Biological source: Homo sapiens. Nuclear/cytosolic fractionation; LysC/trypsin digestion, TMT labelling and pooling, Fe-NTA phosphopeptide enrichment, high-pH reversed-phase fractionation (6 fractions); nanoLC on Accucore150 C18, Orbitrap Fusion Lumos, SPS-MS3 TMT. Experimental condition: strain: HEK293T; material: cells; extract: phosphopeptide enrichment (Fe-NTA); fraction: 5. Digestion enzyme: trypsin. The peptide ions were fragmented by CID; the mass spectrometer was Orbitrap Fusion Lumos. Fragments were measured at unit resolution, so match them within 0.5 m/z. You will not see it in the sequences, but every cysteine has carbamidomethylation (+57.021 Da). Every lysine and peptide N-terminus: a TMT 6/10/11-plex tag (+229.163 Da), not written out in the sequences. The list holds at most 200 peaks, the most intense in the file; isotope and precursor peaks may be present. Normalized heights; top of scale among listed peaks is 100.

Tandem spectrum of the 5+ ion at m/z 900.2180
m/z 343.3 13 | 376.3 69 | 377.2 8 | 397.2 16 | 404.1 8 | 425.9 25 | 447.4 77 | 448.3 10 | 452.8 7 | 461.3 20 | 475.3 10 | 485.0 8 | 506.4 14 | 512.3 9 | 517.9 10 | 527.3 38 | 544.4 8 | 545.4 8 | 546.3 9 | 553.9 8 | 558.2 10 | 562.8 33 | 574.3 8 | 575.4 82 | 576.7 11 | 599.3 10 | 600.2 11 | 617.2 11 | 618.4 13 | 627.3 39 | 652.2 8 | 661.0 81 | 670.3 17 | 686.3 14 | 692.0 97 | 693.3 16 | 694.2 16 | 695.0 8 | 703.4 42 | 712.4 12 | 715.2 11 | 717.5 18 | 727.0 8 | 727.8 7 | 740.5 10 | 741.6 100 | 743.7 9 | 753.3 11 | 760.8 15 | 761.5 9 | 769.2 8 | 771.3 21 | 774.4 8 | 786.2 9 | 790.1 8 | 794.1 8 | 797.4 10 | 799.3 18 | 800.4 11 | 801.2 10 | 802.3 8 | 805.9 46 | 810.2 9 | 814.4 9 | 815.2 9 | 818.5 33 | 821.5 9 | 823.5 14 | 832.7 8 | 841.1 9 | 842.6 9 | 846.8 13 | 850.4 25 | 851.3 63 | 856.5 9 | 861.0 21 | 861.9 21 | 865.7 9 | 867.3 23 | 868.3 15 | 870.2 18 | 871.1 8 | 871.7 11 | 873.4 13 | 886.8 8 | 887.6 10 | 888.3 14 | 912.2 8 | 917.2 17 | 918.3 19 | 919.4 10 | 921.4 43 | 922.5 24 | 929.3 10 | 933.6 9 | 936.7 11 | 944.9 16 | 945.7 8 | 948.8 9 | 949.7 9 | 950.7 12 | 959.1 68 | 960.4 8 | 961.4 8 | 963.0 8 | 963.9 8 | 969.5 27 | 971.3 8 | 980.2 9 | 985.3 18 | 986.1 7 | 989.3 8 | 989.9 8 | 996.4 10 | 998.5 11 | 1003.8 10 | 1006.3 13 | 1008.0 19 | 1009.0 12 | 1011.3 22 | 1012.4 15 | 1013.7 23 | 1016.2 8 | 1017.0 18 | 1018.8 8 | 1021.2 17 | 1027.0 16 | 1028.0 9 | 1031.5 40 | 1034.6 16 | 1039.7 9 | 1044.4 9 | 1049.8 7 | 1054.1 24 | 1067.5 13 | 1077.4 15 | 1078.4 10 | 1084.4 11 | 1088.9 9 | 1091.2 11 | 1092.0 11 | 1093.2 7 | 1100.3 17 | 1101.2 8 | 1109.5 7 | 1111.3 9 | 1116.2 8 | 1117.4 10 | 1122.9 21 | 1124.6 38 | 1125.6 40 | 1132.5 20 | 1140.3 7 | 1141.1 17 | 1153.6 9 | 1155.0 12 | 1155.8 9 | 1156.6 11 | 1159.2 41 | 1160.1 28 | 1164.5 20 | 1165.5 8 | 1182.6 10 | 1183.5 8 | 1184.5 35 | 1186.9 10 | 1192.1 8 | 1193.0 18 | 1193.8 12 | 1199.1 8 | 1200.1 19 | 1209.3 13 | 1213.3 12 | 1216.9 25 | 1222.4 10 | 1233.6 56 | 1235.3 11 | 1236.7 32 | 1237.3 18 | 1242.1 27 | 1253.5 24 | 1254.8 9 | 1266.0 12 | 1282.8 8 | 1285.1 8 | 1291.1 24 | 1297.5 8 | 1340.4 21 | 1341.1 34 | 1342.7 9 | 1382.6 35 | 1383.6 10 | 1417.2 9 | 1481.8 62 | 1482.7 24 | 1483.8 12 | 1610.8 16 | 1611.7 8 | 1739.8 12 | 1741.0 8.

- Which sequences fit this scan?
  1. APEPEEEIEEVEES[Phospho]EDEGEDPALDSLSQAIAFQQAK | 95%

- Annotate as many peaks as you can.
  - 692.0: b10++
- 575.4: y3
- 661.0: y10++
- 447.4: y2
- 376.3: y1
- 959.1: y16++
- 1481.8: b11
- 1233.6: y9 or b19++
- 921.4: y6
- 703.4: y4
- 627.3: b9++
- 527.3: b3
- 1124.6: b8
- 1184.5: b19-H3PO4++
- 1382.6: b10
- 818.5: y13++
- 562.8: b8++
- 1242.1: b20-H3PO4++
- 850.4: y5
- 1482.7: b11 13C
- 922.5: y6 13C
- 1253.5: b9
- 1034.6: y7
- 1610.8: b12
- 1739.8: b13
- 753.3: b5
- 1383.6: b10 13C
- 448.3: y2 13C
- 377.2: y1 13C
- 1611.7: b12 13C
- 1109.5: y19++